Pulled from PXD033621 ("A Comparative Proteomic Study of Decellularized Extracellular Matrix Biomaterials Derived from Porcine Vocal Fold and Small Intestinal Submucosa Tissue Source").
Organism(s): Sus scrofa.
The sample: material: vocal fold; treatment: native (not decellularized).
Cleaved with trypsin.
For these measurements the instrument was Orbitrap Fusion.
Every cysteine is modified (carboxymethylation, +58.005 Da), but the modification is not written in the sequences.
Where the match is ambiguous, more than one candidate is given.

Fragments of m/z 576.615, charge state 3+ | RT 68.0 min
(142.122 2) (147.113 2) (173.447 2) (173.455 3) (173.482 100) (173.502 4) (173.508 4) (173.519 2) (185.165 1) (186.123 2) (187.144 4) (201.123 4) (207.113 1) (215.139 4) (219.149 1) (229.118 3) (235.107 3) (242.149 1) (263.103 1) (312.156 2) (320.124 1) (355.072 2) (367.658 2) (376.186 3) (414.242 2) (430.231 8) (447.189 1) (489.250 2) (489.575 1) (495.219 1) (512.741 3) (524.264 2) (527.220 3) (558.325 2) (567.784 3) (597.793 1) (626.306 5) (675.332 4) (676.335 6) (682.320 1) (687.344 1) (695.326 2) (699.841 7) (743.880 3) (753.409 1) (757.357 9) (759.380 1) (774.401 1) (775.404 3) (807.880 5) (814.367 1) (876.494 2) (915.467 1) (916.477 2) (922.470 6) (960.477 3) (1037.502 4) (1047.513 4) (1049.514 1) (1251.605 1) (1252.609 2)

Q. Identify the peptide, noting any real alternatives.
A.
1) LTDFGFSCQLKPGEK 99%

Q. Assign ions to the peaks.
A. 147.113 = y1, 430.231 = y4, 558.325 = y5, 960.477 = y8, 1047.513 = y9, 524.264 = y9^2, 597.793 = y10^2, 1251.605 = y11, 626.306 = y11^2, 699.841 = y12^2, 757.357 = y13^2, 807.880 = y14^2, 215.139 = b2, 312.156 = b3-H2O, 187.144 = a2, 320.124 = internal-DFG, 1252.609 = y11 iso1

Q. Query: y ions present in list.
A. y1, y4, y5, y8, y9, y10, y11, y12, y13 and y14.

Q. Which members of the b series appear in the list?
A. b2.